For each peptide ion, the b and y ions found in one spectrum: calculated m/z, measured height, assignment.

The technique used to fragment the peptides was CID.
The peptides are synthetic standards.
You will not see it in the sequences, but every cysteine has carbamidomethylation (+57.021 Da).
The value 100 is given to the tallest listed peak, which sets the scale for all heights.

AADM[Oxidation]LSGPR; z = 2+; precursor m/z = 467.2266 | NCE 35
[
862.409	1.3 y8+
791.372	52.1 y7+
759.334	1.7 b8+
676.345	20.2 y6+
662.281	7.6 b7+
605.260	45.8 b6+
529.309	38.4 y5+
518.228	40.6 b5+
431.708	23.8 y8++
416.225	97.0 y4+
405.144	19.1 b4+
396.189	92.3 y7++
338.676	2.9 y6++
329.193	100.0 y3+
272.172	14.7 y2+
265.158	0.1 y5++
258.108	9.3 b3+
175.119	3.8 y1+
143.081	6.8 b2+
]

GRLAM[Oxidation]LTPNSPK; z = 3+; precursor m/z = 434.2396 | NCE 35
[
970.514	0.1 b9+
903.460	0.1 y8+
759.418	2.2 b7+
756.425	1.8 y7+
658.370	2.3 b6+
643.341	6.3 y6+
622.345	0.3 y11++
577.803	2.2 b11++
545.286	2.6 b5+
544.294	4.0 y10++
542.293	100.0 y5+
529.277	1.4 b10++
485.761	0.5 b9++
452.234	0.6 y8++
445.241	1.1 y4+
428.739	47.7 b8++
398.251	2.1 b4+
378.716	1.1 y7++
331.198	0.8 y3+
329.689	6.8 b6++
327.214	0.3 b3+
322.174	3.3 y6++
273.147	4.0 b5++
271.650	7.2 y5++
244.166	19.0 y2+
223.124	0.1 y4++
214.130	0.4 b2+
199.629	0.3 b4++
166.102	0.1 y3++
147.113	0.7 y1+
]

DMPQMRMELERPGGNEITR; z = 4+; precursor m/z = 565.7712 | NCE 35
[
1132.495	0.4 b9+
1019.411	1.1 b8+
1007.501	0.7 y17++
958.975	0.3 y16++
936.414	7.0 b16++
890.368	1.2 b7+
843.432	4.6 y8+
829.426	2.2 y14++
786.360	1.5 b13++
759.328	3.6 b6+
757.849	4.2 b12++
751.375	39.9 y13++
746.379	2.7 y7+
715.684	9.5 y18+++
709.323	9.2 b11++
695.989	9.9 b18+++
689.358	9.9 y6+
685.855	29.4 y12++
662.306	10.0 b17+++
639.652	48.3 y16+++
624.611	29.3 b16+++
621.333	100.0 y11++
603.227	13.0 b5+
596.966	62.8 y15+++
581.597	8.9 b15+++
564.791	0.3 y10++
553.286	45.0 y14+++
543.583	13.7 b14+++
524.576	9.5 b13+++
518.293	13.8 y4+
510.209	43.6 b8++
501.252	31.6 y13+++
500.270	43.2 y9++
472.186	10.0 b4+
445.688	9.5 b7++
422.220	6.6 y8++
414.558	7.0 y11+++
389.251	12.0 y3+
380.167	15.4 b6++
345.182	1.1 y6++
344.127	9.1 b3+
333.849	2.3 y9+++
276.167	5.3 y2+
247.075	70.5 b2+
195.129	0.7 y3++
175.119	5.8 y1+
]

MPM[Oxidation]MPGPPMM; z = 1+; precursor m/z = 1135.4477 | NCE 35
[
1004.407	8.5 y9+
986.397	33.0 b9+
907.354	7.0 y8+
855.356	2.7 b8+
760.319	12.2 y7+
758.303	2.7 b7+
661.251	4.4 b6+
629.279	100.0 y6+
604.229	3.3 b5+
532.226	3.0 y5+
507.176	1.6 b4+
475.204	33.5 y4+
378.152	1.3 y3+
376.136	0.4 b3+
]

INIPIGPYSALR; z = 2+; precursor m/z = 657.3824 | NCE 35
[
1200.674	0.3 y11+
1139.646	0.8 b11+
1086.631	3.9 y10+
1026.562	0.3 b10+
973.547	100.0 y9+
955.525	0.4 b9+
876.494	3.4 y8+
868.493	0.5 b8+
763.410	12.0 y7+
706.388	4.6 y6+
705.429	0.1 b7+
609.336	0.8 y5+
608.377	2.8 b6+
600.840	1.0 y11++
551.355	4.0 b5+
543.819	21.0 y10++
487.277	22.6 y9++
446.272	0.7 y4+
438.271	1.1 b4+
382.208	0.1 y7++
359.240	0.4 y3+
341.218	16.2 b3+
288.203	0.3 y2+
228.134	19.1 b2+
]

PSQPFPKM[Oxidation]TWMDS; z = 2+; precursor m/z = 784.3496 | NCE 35
[
1470.639	1.1 y12+
1462.649	0.2 b12+
1383.607	0.3 y11+
1347.622	3.3 b11+
1255.549	56.8 y10+
1216.582	15.9 b10+
1158.496	2.8 y9+
1030.503	6.3 b9+
1011.427	46.8 y8+
929.455	3.5 b8+
914.375	3.5 y7+
786.280	0.2 y6+
735.823	3.3 y12++
731.828	100.0 b12++
692.307	8.3 y11++
674.315	12.5 b11++
654.325	5.3 b6+
639.244	4.4 y5+
628.278	9.4 y10++
608.795	6.6 b10++
557.272	34.2 b5+
538.197	3.9 y4+
515.755	0.9 b9++
506.217	2.1 y8++
465.231	0.9 b8++
410.203	3.0 b4+
352.117	3.9 y3+
313.151	14.5 b3+
221.077	0.2 y2+
]

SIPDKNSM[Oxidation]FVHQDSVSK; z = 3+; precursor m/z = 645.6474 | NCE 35
[
1394.637	0.1 y12+
1193.562	0.3 y10+
1135.545	0.3 b10+
1046.526	1.0 y9+
1036.477	0.4 b9+
924.451	0.2 y16++
899.458	0.9 y8+
894.915	0.8 b16++
889.408	1.0 b8+
867.909	100.0 y15++
851.399	1.2 b15++
819.383	2.3 y14++
801.865	2.5 b14++
800.390	3.9 y7+
761.870	7.9 y13++
758.348	4.2 b13++
742.373	1.3 b7+
700.835	0.4 b12++
697.822	3.9 y12++
663.331	2.1 y6+
655.341	0.3 b6+
636.806	22.7 b11++
597.285	0.7 y10++
568.276	1.3 b10++
541.298	0.5 b5+
535.272	2.0 y5+
523.767	0.7 y9++
450.233	0.6 y8++
445.208	1.0 b8++
420.245	3.6 y4+
413.203	0.5 b4+
400.698	2.6 y7++
332.169	0.4 y6++
328.174	0.4 b6++
298.176	0.5 b3+
271.153	0.4 b5++
268.140	0.5 y5++
234.145	1.5 y2+
201.123	2.4 b2+
]

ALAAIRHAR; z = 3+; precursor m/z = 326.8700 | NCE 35
[
596.388	0.1 b6+
539.316	0.1 y4+
454.283	4.2 y8++
440.287	0.4 b5+
397.741	100.0 y7++
383.215	0.7 y3+
367.227	0.2 b7++
362.222	5.8 y6++
327.203	0.2 b4+
326.704	0.2 y5++
270.162	0.4 y4++
256.166	1.0 b3+
246.156	0.2 y2+
192.111	0.1 y3++
185.128	9.3 b2+
175.119	1.1 y1+
]

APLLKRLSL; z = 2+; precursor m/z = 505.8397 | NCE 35
[
939.635	1.4 y8+
879.577	26.1 b8+
842.582	19.5 y7+
792.545	2.9 b7+
729.498	44.4 y6+
679.461	4.2 b6+
616.414	45.5 y5+
523.360	1.9 b5+
488.319	65.0 y4+
470.321	100.0 y8++
440.292	63.9 b8++
421.795	22.7 y7++
396.776	8.0 b7++
395.265	8.6 b4+
365.253	6.4 y6++
340.234	1.3 b6++
332.218	1.6 y3+
308.711	1.0 y5++
282.181	11.6 b3+
262.184	1.7 b5++
219.134	2.8 y2+
169.097	6.6 b2+
]

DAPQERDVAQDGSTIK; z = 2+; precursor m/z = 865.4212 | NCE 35
[
1583.730	2.6 b15+
1543.771	0.1 y14+
1470.646	1.8 b14+
1446.718	0.1 y13+
1369.598	1.3 b13+
1318.660	0.4 y12+
1282.566	1.4 b12+
1225.544	18.1 b11+
1189.617	1.8 y11+
1110.517	9.1 b10+
1033.516	1.0 y10+
982.459	3.7 b9+
918.489	3.7 y9+
911.422	3.6 b8+
819.421	3.6 y8+
812.353	4.9 b7+
807.908	100.0 y15++
792.368	0.3 b15++
772.389	11.6 y14++
748.384	2.4 y7+
735.826	0.6 b14++
723.863	0.3 y13++
697.326	2.2 b6+
685.303	0.8 b13++
659.833	0.2 y12++
641.787	2.3 b12++
620.325	2.5 y6+
613.276	0.5 b11++
595.312	1.6 y11++
555.762	0.7 b10++
541.225	0.6 b5+
517.262	0.1 y10++
505.298	13.8 y5+
491.733	0.2 b9++
459.748	0.1 y9++
456.215	0.4 b8++
448.277	0.6 y4+
412.183	0.2 b4+
410.214	0.1 y8++
361.245	0.8 y3+
284.124	0.2 b3+
260.197	0.6 y2+
]

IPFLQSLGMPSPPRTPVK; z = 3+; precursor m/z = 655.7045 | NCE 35
[
1366.751	0.4 y13+
1171.618	1.8 b11+
1166.635	1.9 y11+
1109.614	1.0 y10+
1084.586	0.7 b10+
987.533	17.4 b9+
978.573	17.7 y9+
926.511	43.0 y17++
910.000	12.6 b17++
881.520	7.2 y8+
877.985	100.0 y16++
860.466	3.6 b16++
856.493	14.6 b8+
811.940	2.7 b15++
804.451	50.8 y15++
799.471	3.1 b7+
794.488	25.2 y7+
761.416	1.3 b14++
747.909	42.3 y14++
697.436	6.8 y6+
686.387	3.7 b6+
683.879	20.8 y13++
640.363	16.0 y12++
600.383	8.6 y5+
599.355	8.7 b5+
583.821	26.0 y11++
555.310	8.0 y10++
489.790	49.6 y9++
471.297	3.5 b4+
444.282	4.0 y4+
441.264	2.8 y8++
397.748	34.5 y7++
358.213	12.9 b3+
349.221	0.3 y6++
343.234	2.0 y3+
246.181	1.5 y2+
211.144	3.5 b2+
]

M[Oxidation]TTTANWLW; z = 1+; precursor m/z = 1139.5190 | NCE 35
[
992.484	0.6 y8+
935.429	100.0 b8+
891.436	14.9 y7+
822.345	52.6 b7+
790.388	12.3 y6+
689.341	4.5 y5+
636.266	16.8 b6+
618.303	15.9 y4+
522.223	3.7 b5+
504.261	8.5 y3+
451.186	1.7 b4+
318.181	0.4 y2+
]

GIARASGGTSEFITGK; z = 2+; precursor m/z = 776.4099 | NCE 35
[
1405.707	19.9 b15+
1381.707	0.7 y14+
1348.686	39.2 b14+
1310.670	0.4 y13+
1247.638	100.0 b13+
1154.569	15.0 y12+
1134.554	58.7 b12+
1083.532	11.2 y11+
996.500	7.9 y10+
987.485	76.8 b11+
939.478	5.5 y9+
882.457	4.2 y8+
858.443	12.8 b10+
781.409	2.2 y7+
771.411	0.4 b9+
703.357	6.3 b15++
694.377	10.6 y6+
691.357	9.7 y14++
674.846	20.5 b14++
670.363	9.1 b8+
655.839	5.2 y13++
624.323	4.7 b13++
613.342	7.6 b7+
567.781	13.8 b12++
565.334	38.8 y5+
556.320	8.2 b6+
542.269	1.8 y11++
494.246	8.3 b11++
470.243	1.6 y9++
469.288	3.7 b5+
418.266	14.7 y4+
398.251	6.4 b4+
386.209	2.0 b9++
305.182	45.3 y3+
]

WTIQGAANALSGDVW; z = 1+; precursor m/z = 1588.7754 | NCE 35
[
1402.696	1.6 y14+
1384.686	100.0 b14+
1301.648	12.4 y13+
1285.617	56.1 b13+
1188.564	17.0 y12+
1170.590	15.8 b12+
1113.569	11.6 b11+
1060.506	17.5 y11+
1026.537	25.3 b10+
1003.484	1.8 y10+
932.447	7.9 y9+
913.453	18.1 b9+
861.410	10.6 y8+
842.416	8.4 b8+
747.367	2.2 y7+
728.373	9.2 b7+
676.330	3.1 y6+
657.336	5.5 b6+
586.298	0.8 b5+
563.246	1.8 y5+
529.277	0.8 b4+
476.214	0.1 y4+
]